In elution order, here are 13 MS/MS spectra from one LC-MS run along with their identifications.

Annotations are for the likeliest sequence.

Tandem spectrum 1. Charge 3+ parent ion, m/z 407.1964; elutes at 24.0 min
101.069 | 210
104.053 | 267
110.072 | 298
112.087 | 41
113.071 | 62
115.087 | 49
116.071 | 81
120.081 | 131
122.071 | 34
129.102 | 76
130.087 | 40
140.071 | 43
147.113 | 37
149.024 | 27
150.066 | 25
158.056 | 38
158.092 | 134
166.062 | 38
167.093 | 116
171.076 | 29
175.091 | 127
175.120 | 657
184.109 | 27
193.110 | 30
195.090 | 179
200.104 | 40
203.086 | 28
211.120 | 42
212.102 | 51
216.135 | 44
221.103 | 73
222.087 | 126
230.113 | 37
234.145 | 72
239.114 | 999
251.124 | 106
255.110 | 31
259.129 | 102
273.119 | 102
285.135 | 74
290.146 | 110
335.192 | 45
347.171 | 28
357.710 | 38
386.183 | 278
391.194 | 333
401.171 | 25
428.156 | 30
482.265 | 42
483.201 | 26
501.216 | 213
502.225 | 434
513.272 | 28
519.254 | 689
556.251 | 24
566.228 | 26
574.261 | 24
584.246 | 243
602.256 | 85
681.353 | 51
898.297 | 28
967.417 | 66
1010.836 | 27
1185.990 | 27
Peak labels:
Imm-H: 110.072
Imm-R-NH3: 112.087
Imm-F: 120.081
y1-NH3: 158.092
y1: 175.120
a2: 211.120
int QT-H2O: 212.102
b2-H2O: 221.103
int QT: 230.113
b2: 239.114
y4-H2O^2+: 251.124
y2-NH3: 273.119
int HF: 285.135
y2: 290.146
b3: 386.183
y3: 391.194
b4-H2O: 483.201
y4-NH3: 502.225
y4: 519.254
a5: 574.261
b5-H2O: 584.246
b5: 602.256
Plausible peptides:
- THFDTVQTDR - very high

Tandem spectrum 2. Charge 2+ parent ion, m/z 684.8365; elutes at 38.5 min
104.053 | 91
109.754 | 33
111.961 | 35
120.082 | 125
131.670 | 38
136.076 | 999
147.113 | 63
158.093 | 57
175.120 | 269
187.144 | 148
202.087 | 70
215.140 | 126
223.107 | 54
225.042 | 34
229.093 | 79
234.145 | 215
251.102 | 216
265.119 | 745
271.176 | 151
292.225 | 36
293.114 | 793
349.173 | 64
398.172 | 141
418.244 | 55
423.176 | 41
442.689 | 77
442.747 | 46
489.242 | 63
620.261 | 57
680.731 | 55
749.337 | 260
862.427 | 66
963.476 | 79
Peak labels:
Imm-Y: 136.076
y1: 147.113
int IT-CO: 187.144
int IT: 215.140
int NN: 229.093
y2: 234.145
a2: 265.119
b2: 293.114
y3: 349.173
y7: 749.337
y8: 862.427
y9: 963.476
Plausible peptides:
- YEITINNTADSK - very high

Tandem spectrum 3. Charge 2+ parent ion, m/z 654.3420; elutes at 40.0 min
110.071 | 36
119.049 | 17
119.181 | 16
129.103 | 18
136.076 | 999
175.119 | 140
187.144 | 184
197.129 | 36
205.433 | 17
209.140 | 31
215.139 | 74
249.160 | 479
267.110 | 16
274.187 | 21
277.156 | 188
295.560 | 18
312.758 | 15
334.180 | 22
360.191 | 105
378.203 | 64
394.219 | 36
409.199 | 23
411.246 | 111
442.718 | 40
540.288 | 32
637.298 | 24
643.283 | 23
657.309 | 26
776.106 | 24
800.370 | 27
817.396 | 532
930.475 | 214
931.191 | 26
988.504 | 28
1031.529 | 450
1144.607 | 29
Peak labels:
Imm-H: 110.071
Imm-Y: 136.076
y1: 175.119
int LT-CO: 187.144
int LT-H2O: 197.129
int LT: 215.139
a2: 249.160
int EH: 267.110
y2: 274.187
b2: 277.156
b3-H2O: 360.191
b3: 378.203
y3-NH3: 394.219
y6^2+: 409.199
y3: 411.246
y4: 540.288
y5-NH3: 637.298
y6-NH3: 800.370
y6: 817.396
y7: 930.475
y8: 1031.529
y9: 1144.607
Plausible peptides:
- YLTLYNEHVR - very high

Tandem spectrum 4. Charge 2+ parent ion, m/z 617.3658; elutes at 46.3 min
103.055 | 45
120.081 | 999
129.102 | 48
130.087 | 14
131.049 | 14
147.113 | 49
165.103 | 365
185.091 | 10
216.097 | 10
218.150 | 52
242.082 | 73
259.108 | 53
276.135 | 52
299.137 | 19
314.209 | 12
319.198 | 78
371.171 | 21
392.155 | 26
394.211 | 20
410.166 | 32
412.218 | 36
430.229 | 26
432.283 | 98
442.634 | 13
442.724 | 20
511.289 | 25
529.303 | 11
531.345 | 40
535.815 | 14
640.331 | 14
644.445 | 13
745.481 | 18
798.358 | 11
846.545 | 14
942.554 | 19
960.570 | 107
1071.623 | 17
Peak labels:
Imm-F: 120.081
y1-H2O: 129.102
y1-NH3: 130.087
y1: 147.113
y2: 218.150
y3: 319.198
y4: 432.283
Plausible peptides:
- FALKDNILTAK - high

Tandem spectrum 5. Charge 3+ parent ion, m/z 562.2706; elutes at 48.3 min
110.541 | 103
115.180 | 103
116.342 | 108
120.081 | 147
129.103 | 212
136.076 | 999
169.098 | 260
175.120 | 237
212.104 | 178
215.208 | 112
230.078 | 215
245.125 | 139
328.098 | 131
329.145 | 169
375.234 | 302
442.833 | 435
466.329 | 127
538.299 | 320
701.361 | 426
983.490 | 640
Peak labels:
Imm-Y: 136.076
int PA: 169.098
y1: 175.120
int GGP: 212.104
b2: 230.078
y2-NH3: 245.125
y3: 375.234
y4: 538.299
y5: 701.361
y9: 983.490
Plausible peptides:
- DNSGQTVGGPAYYISR - high

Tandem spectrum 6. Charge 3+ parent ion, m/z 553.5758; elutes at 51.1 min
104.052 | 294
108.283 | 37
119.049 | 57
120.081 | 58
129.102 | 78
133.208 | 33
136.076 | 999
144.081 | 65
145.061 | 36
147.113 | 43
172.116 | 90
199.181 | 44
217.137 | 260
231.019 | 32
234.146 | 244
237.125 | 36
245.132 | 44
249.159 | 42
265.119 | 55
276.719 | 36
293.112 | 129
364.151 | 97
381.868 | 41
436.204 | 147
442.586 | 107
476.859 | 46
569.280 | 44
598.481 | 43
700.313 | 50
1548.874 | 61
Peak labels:
Imm-M: 104.052
y1-H2O: 129.102
Imm-Y: 136.076
y1: 147.113
a2: 217.137
y2: 234.146
int TY-CO: 237.125
b2: 245.132
int TY: 265.119
int YE: 293.112
int YEA: 364.151
y4: 436.204
y6: 700.313
Plausible peptides:
- MIYEAYGMTYSDSK - high

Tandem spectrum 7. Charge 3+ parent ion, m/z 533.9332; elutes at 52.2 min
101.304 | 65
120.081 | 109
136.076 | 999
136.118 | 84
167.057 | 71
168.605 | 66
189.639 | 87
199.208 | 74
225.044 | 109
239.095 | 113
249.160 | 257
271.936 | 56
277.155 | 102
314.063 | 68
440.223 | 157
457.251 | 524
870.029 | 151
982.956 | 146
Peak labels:
Imm-Y: 136.076
a2: 249.160
b2: 277.155
b3: 440.223
y4: 457.251
Plausible peptides:
- YIYIPEYSNPANR - high

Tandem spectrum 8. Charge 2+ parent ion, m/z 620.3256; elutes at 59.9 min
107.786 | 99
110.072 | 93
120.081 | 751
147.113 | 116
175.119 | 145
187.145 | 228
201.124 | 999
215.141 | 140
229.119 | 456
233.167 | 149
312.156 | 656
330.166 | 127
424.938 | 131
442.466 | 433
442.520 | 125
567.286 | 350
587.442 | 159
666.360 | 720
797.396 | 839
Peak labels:
y1: 175.119
int LT-CO: 187.145
a2: 201.124
int LT: 215.141
b2: 229.119
b3-H2O: 312.156
b3: 330.166
y4: 567.286
y5: 666.360
y6: 797.396
Plausible peptides:
- DLTLMVTQYR - very high

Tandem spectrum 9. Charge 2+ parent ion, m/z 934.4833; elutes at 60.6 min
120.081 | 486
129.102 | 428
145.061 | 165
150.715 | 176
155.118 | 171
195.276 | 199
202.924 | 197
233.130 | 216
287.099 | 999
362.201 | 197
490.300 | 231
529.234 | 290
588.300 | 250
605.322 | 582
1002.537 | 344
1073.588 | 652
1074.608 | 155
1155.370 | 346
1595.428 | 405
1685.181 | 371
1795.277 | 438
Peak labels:
Imm-F: 120.081
y1-H2O: 129.102
a2: 145.061
b3: 287.099
y3: 362.201
y4: 490.300
y5-NH3: 588.300
y5: 605.322
y10: 1073.588
Plausible peptides:
- DGNFTFLAANIVDKNTK - high

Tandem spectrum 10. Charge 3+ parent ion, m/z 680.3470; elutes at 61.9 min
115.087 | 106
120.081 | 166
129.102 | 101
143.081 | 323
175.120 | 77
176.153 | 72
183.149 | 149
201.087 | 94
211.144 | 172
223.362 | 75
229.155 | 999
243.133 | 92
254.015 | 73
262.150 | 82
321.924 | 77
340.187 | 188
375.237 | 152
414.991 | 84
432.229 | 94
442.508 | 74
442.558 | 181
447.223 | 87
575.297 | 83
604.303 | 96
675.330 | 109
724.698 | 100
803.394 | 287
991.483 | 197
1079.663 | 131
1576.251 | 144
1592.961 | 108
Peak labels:
a2: 115.087
Imm-F: 120.081
b2: 143.081
y1: 175.120
y2: 262.150
y3: 375.237
int AEFV: 447.223
y5: 604.303
y6: 675.330
y8: 803.394
y10: 991.483
Plausible peptides:
- AAEFVQFGVVSTGAANDLSR - high

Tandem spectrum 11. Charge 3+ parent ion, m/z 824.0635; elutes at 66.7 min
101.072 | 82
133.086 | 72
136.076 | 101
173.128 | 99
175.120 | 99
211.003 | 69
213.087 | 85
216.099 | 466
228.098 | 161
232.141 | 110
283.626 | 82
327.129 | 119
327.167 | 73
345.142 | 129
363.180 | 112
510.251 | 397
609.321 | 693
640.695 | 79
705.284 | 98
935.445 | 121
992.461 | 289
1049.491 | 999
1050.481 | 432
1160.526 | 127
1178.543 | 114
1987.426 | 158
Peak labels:
Imm-Q: 101.072
Imm-Y: 136.076
y1: 175.120
int PD: 213.087
b2: 216.099
y2: 232.141
b3-H2O: 327.129
b3: 345.142
y3: 363.180
y4: 510.251
y5: 609.321
b6-H2O: 705.284
b8: 935.445
y10: 992.461
y11: 1049.491
y12-NH3: 1160.526
Plausible peptides:
- NTEYNTIVSASLQGGGGPDVFMGR - high

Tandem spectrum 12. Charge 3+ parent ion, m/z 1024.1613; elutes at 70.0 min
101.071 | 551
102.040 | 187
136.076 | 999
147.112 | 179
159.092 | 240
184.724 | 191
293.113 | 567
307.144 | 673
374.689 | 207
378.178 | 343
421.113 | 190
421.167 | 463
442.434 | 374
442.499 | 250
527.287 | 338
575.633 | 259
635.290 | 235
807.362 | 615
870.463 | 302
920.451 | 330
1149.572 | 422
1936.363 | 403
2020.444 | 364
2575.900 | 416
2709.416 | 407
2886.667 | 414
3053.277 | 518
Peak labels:
Imm-Q: 101.071
Imm-Y: 136.076
y1: 147.112
Imm-W: 159.092
b2: 293.113
y2: 307.144
y3: 378.178
b3: 421.167
y5: 635.290
y7: 807.362
y8: 920.451
y11: 1149.572
Plausible peptides:
- YEQPTGSALWQAAGQGYLAGTLTAEQAC(cam)K - high

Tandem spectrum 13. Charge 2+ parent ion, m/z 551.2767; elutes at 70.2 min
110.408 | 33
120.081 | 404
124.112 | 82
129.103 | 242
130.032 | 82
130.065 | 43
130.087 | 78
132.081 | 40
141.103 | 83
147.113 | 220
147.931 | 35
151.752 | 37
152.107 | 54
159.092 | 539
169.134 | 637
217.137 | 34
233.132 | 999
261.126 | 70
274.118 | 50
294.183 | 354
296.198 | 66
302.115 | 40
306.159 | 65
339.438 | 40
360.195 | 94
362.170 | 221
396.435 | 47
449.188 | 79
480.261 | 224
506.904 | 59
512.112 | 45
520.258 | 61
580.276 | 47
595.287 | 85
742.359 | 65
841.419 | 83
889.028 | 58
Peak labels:
Imm-F: 120.081
y1-H2O: 129.103
y1-NH3: 130.087
y1: 147.113
Imm-W: 159.092
a2: 233.132
b2: 261.126
int DW-CO: 274.118
y2: 294.183
b3-CH4SO: 296.198
int DW: 302.115
b3: 360.195
int VFD: 362.170
y3: 480.261
y4: 595.287
y5: 742.359
y6: 841.419
Plausible peptides:
- M(ox)IVFDWFK - very high

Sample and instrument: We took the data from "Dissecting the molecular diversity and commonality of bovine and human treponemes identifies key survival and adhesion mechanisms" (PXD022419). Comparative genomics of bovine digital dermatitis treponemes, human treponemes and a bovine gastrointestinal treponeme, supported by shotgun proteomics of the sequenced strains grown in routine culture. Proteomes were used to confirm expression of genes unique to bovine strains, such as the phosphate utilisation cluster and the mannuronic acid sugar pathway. Recorded for this sample: material: cell pellet. The protease used was trypsin. Data acquired on Q Exactive.